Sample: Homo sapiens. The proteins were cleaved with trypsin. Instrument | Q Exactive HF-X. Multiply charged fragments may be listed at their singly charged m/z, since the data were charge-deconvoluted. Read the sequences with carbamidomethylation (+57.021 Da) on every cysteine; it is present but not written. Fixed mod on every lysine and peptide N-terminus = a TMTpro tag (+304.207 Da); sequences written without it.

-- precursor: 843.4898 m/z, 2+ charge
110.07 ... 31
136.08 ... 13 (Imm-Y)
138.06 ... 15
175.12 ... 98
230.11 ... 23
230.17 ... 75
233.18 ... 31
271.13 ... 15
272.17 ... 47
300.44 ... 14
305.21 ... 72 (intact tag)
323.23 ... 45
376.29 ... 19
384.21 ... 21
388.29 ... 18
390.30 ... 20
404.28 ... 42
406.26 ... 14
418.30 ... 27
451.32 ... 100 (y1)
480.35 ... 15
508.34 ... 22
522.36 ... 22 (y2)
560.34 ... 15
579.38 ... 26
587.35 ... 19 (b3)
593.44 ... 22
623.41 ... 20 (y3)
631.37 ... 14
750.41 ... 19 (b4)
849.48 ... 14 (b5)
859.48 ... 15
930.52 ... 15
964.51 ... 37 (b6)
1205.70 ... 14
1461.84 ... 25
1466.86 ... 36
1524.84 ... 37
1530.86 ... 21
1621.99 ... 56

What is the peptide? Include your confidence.
PGQYVDVTAK (secure, 99%)